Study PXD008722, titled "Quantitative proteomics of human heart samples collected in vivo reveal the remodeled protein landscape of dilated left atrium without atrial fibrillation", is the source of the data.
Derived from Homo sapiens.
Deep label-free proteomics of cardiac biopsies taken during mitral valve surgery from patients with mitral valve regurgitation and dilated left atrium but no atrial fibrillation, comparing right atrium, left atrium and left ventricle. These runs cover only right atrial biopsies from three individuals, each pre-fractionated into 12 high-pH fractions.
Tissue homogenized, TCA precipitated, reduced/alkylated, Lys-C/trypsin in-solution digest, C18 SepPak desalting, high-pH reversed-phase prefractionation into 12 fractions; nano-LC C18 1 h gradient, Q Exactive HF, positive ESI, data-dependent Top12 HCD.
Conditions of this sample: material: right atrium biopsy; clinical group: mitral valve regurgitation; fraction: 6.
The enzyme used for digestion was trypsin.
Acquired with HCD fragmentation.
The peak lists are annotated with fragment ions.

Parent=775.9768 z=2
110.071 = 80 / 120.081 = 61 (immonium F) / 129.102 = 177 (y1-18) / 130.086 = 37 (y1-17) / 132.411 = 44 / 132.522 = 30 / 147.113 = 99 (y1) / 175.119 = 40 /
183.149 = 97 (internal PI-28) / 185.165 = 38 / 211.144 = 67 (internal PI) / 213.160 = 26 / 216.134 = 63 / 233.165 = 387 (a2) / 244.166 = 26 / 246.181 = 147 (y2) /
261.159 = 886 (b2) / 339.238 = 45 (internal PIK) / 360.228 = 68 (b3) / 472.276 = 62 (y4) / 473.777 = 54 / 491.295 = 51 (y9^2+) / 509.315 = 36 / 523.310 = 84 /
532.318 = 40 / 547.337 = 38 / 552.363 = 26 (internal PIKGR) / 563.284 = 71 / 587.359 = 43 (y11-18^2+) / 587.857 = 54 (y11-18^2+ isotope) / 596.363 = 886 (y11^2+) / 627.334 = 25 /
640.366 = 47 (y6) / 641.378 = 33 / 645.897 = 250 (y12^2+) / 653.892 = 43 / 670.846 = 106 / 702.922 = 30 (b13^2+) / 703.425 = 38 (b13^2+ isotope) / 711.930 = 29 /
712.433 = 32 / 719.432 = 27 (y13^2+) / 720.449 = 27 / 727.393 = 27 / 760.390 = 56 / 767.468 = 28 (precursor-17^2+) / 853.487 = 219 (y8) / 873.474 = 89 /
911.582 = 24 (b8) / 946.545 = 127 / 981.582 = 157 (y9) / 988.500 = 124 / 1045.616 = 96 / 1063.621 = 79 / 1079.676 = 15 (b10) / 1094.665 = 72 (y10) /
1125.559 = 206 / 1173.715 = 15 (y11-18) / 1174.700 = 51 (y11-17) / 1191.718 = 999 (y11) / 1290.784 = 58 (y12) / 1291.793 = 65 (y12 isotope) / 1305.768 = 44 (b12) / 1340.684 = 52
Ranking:
1. LFVPIKGRPAPEVK - near certain
Modified residues: none | Chemical formula: C74H123N19O17 | Matched intensity: 75% | Bonds covered: 10 of 13 | From protein: Titin (TTN, Q8WZ42) | Location: 22807-22820 | Measured neutral mass: 1549.939 Da | Residues the ladder does not order: G7-R8, P9-A10, P11-E12